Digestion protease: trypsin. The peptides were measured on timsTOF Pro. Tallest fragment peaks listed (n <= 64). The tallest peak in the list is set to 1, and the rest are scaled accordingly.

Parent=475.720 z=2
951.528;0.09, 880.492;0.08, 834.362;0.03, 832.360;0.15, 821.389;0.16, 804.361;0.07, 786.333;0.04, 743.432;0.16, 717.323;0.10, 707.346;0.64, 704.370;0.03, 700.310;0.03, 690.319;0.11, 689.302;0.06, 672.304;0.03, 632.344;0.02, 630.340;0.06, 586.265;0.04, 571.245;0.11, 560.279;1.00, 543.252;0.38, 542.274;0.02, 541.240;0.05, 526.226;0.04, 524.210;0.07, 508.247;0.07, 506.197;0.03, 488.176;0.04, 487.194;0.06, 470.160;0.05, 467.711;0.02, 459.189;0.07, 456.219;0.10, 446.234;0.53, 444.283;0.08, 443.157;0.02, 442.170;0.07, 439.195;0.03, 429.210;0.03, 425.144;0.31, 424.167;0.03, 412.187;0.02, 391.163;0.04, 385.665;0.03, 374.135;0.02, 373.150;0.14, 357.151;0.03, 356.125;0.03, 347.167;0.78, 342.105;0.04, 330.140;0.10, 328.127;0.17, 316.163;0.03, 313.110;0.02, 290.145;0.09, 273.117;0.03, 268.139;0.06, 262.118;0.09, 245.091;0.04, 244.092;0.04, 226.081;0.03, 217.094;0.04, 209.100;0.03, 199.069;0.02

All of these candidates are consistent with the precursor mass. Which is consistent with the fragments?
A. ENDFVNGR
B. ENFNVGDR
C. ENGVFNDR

Answer: B

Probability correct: 0.99
What each peak is: 290.145 = y2 | 347.167 = y3 | 446.234 = y4 | 560.279 = y5 | 707.346 = y6 | 821.389 = y7 | 244.092 = b2 | 391.163 = b3 | 273.117 = y2-NH3 | 330.140 = y3-NH3 | 429.210 = y4-NH3 | 542.274 = y5-H2O | 543.252 = y5-NH3 | 690.319 = y6-NH3 | 804.361 = y7-NH3 | 226.081 = b2-H2O | 373.150 = b3-H2O | 374.135 = b3-NH3 | 487.194 = b4-H2O | 488.176 = b4-NH3 | 586.265 = b5-H2O | 262.118 = int NF